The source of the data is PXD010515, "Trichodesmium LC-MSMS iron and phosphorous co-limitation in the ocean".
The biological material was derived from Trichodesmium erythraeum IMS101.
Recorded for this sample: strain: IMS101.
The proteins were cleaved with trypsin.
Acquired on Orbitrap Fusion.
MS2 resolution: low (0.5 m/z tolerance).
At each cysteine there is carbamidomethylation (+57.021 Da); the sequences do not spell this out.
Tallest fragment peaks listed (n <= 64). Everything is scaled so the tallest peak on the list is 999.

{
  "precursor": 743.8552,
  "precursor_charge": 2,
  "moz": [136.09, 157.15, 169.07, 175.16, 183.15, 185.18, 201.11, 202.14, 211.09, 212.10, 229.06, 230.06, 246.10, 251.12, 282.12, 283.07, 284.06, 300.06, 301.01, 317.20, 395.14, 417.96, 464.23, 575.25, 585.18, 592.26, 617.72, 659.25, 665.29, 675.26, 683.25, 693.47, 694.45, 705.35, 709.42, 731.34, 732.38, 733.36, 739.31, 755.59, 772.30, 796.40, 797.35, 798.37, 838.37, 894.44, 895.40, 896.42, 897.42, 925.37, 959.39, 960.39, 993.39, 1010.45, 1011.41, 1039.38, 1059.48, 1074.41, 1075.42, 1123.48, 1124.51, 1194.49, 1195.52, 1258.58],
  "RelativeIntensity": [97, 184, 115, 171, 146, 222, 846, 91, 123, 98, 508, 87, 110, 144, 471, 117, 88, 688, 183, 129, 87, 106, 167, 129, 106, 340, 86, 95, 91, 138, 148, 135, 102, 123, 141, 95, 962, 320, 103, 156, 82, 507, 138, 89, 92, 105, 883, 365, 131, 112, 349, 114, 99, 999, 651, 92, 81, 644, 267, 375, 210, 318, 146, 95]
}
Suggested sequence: EVALDYGM[+15.9949]QFAAR (0.99)
PTMs: oxidation on M8
Mass error: +2.4 ppm
Explained intensity: 49%
Bond coverage: 11 of 12
Order taken from the database: E1-V2
Fragment assignments: {"136.09": "imm Y", "157.15": "y1-H2O", "175.16": "y1", "201.11": "a2", "211.09": "b2-H2O", "229.06": "b2", "246.10": "y2", "282.12": "b3-H2O", "300.06": "b3", "317.20": "y3", "395.14": "b4-H2O", "464.23": "y4", "575.25": "y5-NH3", "592.26": "y5", "739.31": "y6", "796.40": "y7", "797.35": "y7 iso1", "895.40": "b8", "896.42": "b8 iso1", "959.39": "y8", "960.39": "y8 iso1", "1074.41": "y9", "1075.42": "y9 iso1", "1258.58": "y11"}